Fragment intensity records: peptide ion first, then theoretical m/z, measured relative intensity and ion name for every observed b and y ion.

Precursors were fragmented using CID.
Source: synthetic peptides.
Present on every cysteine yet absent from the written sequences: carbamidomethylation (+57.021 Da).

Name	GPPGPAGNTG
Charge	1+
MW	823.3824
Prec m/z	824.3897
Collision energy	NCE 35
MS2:
- 406.21 (2) b5
- 477.25 (19) b6
- 516.24 (27) y6
- 534.27 (14) b7
- 573.26 (6) y7
- 648.31 (15) b8
- 670.32 (100) y8
- 749.36 (12) b9
- 767.37 (11) y9
END

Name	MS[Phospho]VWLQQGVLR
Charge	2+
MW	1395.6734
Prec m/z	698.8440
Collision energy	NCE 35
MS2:
- 288.20 (53) y2
- 299.05 (8) b2
- 350.71 (3) y6++
- 387.27 (14) y3
- 398.11 (10) b3
- 407.25 (2) y7++
- 444.29 (83) y4
- 500.29 (14) y8++
- 549.82 (17) y9++
- 572.35 (100) y5
- 584.19 (29) b4
- 633.32 (16) y10++
- 813.49 (96) y7
- 825.34 (10) b6
- 953.40 (14) b7
- 999.57 (85) y8
- 1010.42 (3) b8
- 1098.64 (14) y9
- 1109.48 (10) b9
- 1222.57 (9) b10
END

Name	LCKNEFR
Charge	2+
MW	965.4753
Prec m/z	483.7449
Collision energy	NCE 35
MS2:
- 175.12 (6) y1
- 274.12 (31) b2
- 322.19 (27) y2
- 323.15 (6) b5++
- 347.19 (13) y5++
- 402.22 (9) b3
- 427.20 (100) y6++
- 451.23 (23) y3
- 516.26 (8) b4
- 565.27 (53) y4
- 645.30 (13) b5
- 693.37 (95) y5
- 792.37 (8) b6
- 853.40 (5) y6
END

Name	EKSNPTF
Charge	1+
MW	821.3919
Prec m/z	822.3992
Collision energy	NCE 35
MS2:
- 258.14 (7) b2
- 267.13 (9) y2
- 345.18 (16) b3
- 364.19 (100) y3
- 459.22 (65) b4
- 478.23 (37) y4
- 556.27 (16) b5
- 565.26 (33) y5
- 657.32 (52) b6
- 693.36 (21) y6
END

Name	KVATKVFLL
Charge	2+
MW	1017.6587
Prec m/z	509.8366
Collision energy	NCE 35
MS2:
- 228.17 (8) b2
- 245.19 (10) y2
- 299.21 (7) b3
- 387.75 (5) b7++
- 392.25 (4) y3
- 396.25 (4) y7++
- 400.26 (16) b4
- 444.29 (44) b8++
- 445.79 (4) y8++
- 491.32 (30) y4
- 528.35 (7) b5
- 619.42 (9) y5
- 627.42 (19) b6
- 720.47 (13) y6
- 774.49 (19) b7
- 791.50 (100) y7
- 887.57 (8) b8
- 890.57 (76) y8
END

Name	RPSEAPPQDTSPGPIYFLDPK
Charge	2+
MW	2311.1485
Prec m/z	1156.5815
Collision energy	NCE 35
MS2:
- 470.24 (3) b4
- 541.27 (8) b5
- 765.88 (2) b15++
- 782.41 (2) y6
- 847.41 (4) b16++
- 863.44 (3) b8
- 920.95 (7) b17++
- 977.49 (4) b18++
- 978.46 (24) b9
- 992.55 (2) y8
- 1035.00 (100) b19++
- 1049.57 (2) y9
- 1079.51 (5) b10
- 1083.53 (2) b20++
- 1146.62 (3) y10
- 1166.54 (12) b11
- 1233.65 (2) y11
- 1320.62 (2) b13
- 1334.70 (11) y12
- 1530.75 (6) b15
- 1693.82 (2) b16
- 1771.89 (1) y16
- 1840.89 (2) b17
- 1953.97 (3) b18
END

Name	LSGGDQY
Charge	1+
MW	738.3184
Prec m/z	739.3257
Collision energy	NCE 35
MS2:
- 310.14 (20) y2
- 425.17 (10) y3
- 430.19 (38) b5
- 482.19 (5) y4
- 539.21 (52) y5
- 558.25 (100) b6
- 626.24 (20) y6
END

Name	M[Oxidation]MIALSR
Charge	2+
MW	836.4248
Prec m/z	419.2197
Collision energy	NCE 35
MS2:
- 175.12 (4) y1
- 262.15 (16) y2
- 279.08 (48) b2
- 280.18 (3) y5++
- 345.70 (1) y6++
- 375.24 (14) y3
- 392.17 (25) b3
- 446.27 (39) y4
- 463.20 (6) b4
- 559.36 (100) y5
- 576.29 (5) b5
- 663.32 (1) b6
- 690.40 (4) y6
END

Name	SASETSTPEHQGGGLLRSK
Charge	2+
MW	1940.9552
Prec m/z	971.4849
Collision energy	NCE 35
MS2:
- 390.25 (3) y3
- 458.27 (2) y9++
- 514.22 (2) b10++
- 526.80 (4) y10++
- 591.32 (2) y11++
- 639.85 (11) y12++
- 664.28 (2) b7
- 673.44 (2) y6
- 690.37 (5) y13++
- 720.32 (2) b15++
- 730.46 (5) y7
- 733.89 (10) y14++
- 784.41 (24) y15++
- 787.48 (23) y8
- 848.93 (6) y16++
- 854.92 (21) b17++
- 890.37 (3) b9
- 892.45 (13) y17++
- 898.43 (14) b18++
- 915.54 (19) y9
- 927.97 (19) y18++
- 1027.43 (9) b10
- 1052.60 (27) y10
- 1155.49 (14) b11
- 1181.64 (3) y11
- 1212.51 (5) b12
- 1269.53 (2) b13
- 1278.69 (100) y12
- 1379.74 (9) y13
- 1439.64 (6) b15
- 1466.77 (10) y14
- 1552.72 (3) b16
- 1567.82 (1) y15
END

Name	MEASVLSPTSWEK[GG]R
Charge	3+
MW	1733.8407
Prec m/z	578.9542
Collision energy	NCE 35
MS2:
- 175.12 (1) y1
- 261.09 (29) b2
- 332.13 (12) b3
- 366.69 (2) y4++
- 410.21 (6) y5++
- 417.26 (10) y2
- 419.16 (4) b4
- 460.73 (1) y6++
- 509.26 (33) y7++
- 518.23 (7) b5
- 546.30 (9) y3
- 552.78 (51) y8++
- 609.32 (29) y9++
- 631.31 (7) b6
- 658.85 (19) y10++
- 702.37 (43) y11++
- 718.34 (3) b7
- 732.38 (8) y4
- 737.89 (100) y12++
- 780.87 (1) b13++
- 802.41 (46) y13++
- 815.40 (2) b8
- 819.41 (7) y5
- 920.46 (2) y6
- 1017.51 (10) y7
- 1104.54 (5) y8
END

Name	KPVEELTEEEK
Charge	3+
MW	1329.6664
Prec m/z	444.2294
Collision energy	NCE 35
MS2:
- 147.11 (6) y1
- 226.15 (9) b2
- 227.64 (3) b4++
- 267.62 (6) y4++
- 276.16 (18) y2
- 292.16 (6) b5++
- 318.15 (53) y5++
- 325.22 (9) b3
- 348.70 (56) b6++
- 374.69 (21) y6++
- 399.22 (68) b7++
- 405.20 (18) y3
- 454.27 (15) b4
- 463.75 (9) b8++
- 503.73 (3) y8++
- 528.27 (6) b9++
- 534.24 (59) y4
- 553.27 (6) y9++
- 583.31 (62) b5
- 592.79 (91) b10++
- 601.79 (3) y10++
- 635.29 (100) y5
- 696.39 (32) b6
- 748.37 (6) y6
- 797.44 (3) b7
END

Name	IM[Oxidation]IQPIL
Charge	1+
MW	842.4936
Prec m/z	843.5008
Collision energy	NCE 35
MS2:
- 261.13 (15) b2
- 342.24 (17) y3
- 374.21 (15) b3
- 470.30 (13) y4
- 502.27 (100) b4
- 583.38 (17) y5
- 599.32 (14) b5
- 712.41 (94) b6
- 730.42 (12) y6
END